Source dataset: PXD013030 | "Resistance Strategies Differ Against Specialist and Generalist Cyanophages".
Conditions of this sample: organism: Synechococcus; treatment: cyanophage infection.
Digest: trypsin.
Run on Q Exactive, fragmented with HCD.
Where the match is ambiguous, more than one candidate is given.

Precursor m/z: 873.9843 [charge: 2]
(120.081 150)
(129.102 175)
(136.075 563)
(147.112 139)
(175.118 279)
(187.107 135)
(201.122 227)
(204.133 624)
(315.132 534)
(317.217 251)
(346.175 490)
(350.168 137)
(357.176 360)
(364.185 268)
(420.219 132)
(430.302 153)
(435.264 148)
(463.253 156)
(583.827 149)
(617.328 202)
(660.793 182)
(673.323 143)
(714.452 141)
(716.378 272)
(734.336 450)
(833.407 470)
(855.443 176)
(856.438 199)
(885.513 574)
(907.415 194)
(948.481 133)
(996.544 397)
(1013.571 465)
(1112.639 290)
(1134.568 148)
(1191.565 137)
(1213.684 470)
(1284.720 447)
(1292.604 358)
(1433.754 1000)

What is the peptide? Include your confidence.
LSYVATVQGNGNLLIGK 0.90

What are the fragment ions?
{"129.102": "y1-H2O", "136.075": "immonium Y", "147.112": "y1", "187.107": "y2-NH3", "201.122": "b2", "204.133": "y2", "317.217": "y3", "346.175": "b3-H2O", "350.168": "internal SYV", "364.185": "b3", "430.302": "y4", "463.253": "b4", "617.328": "b6-H2O", "714.452": "y7", "885.513": "y9", "996.544": "y10-NH3", "1013.571": "y10", "1112.639": "y11", "1213.684": "y12", "1284.720": "y13"}

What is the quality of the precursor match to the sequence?
The m/z calculates to 873.9911, so the error is -7.7 ppm.

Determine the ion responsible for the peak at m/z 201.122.
At m/z 201.122: b2, corresponding to the first 2 residues (LS), charge 1+.